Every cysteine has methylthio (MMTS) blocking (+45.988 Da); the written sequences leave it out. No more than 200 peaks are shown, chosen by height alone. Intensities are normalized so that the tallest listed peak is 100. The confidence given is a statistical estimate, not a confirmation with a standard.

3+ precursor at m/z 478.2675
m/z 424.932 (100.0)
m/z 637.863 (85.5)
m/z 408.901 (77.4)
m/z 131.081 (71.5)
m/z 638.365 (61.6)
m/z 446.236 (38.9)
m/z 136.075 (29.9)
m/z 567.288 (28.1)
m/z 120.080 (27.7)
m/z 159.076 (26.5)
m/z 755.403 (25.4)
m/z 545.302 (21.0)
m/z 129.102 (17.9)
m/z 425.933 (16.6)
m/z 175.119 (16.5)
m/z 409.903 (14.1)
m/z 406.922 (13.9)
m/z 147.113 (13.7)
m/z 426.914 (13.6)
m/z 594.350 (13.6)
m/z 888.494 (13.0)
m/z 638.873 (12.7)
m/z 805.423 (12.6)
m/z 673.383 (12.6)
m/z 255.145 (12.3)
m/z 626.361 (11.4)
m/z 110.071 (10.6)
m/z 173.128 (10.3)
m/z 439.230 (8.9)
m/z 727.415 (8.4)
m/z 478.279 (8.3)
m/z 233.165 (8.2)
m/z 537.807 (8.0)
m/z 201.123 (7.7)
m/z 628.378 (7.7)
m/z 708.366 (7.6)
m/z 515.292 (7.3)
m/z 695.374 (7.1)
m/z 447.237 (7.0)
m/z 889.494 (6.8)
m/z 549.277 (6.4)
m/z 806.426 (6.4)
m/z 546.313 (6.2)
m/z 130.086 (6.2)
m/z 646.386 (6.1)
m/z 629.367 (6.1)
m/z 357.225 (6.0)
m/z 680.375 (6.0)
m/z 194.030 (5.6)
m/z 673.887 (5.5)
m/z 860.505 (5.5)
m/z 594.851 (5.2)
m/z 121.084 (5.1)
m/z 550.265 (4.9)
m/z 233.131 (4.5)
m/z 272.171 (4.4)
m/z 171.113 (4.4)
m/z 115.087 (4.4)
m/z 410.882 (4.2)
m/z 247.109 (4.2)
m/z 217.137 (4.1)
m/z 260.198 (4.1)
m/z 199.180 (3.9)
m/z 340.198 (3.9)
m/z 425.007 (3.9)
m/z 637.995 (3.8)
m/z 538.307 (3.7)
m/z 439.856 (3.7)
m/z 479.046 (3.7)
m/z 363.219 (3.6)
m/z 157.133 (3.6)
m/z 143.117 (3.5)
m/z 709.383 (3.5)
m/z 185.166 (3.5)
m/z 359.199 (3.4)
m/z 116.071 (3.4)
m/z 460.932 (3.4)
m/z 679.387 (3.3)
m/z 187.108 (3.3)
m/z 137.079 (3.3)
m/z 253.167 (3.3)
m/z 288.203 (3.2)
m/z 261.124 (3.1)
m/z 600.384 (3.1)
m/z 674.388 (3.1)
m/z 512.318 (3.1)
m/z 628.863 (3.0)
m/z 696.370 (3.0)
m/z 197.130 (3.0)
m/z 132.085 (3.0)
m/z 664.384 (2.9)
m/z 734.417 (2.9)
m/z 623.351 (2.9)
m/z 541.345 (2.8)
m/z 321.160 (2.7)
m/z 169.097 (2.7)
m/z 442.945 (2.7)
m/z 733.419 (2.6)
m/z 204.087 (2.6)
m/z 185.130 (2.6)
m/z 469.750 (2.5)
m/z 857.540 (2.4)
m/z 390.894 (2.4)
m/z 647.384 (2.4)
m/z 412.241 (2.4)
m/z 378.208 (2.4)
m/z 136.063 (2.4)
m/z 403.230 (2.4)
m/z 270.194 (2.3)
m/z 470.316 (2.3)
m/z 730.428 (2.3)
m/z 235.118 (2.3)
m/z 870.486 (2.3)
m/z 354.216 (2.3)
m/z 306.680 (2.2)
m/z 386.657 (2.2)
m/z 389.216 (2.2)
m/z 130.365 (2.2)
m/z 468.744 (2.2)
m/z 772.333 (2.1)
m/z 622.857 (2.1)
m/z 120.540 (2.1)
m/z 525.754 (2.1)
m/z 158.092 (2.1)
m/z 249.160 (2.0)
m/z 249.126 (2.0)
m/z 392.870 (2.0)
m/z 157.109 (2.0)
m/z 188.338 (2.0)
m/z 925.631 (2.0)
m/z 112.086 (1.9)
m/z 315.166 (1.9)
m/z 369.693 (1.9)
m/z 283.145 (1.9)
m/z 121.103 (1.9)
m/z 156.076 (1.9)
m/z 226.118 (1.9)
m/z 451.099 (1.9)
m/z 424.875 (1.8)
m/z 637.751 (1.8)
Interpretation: SASIRIPYVSSPR (very strong, 99%)
Monoisotopic mass: 1431.7834 Da
Intensity explained: 45%
Precursor neutral mass: 1431.781 Da
Order not shown by the fragments: I4-R5
Fragment ions:
ion	m/z
y11++	637.86
a2	131.08
y11++ iso1	638.37
y4	446.24
imm. Y	136.08
b2	159.08
y5	545.30
y1	175.12
y10++	594.35
b8	888.49
y7	805.42
y12++	673.38
y2-NH3	255.15
int. SI-CO	173.13
b10++	537.81
int. SI	201.12
b6	628.38
y6	708.37
b5	515.29
y4 iso1	447.24
b8 iso1	889.49
y7 iso1	806.43
int. SIR	357.23
y12++ iso1	673.89
y10++ iso1	594.85
y2	272.17
b10++ iso1	538.31
b7++	363.22
int. VS	187.11
imm. Y iso1	137.08
int. PY	261.12
a6	600.38
y12++ iso2	674.39
y11-H2O++	628.86
a2 iso1	132.09
y12-H2O++	664.38
int. VS-H2O	169.10
int. IR	270.19
b8-H2O	870.49
b7-H2O++	354.22
y1-NH3	158.09
y1-H2O	157.11
imm. R-NH3	112.09

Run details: Digest: trypsin. The instrument in this experiment was Orbitrap Exploris 480; ions were fragmented by HCD.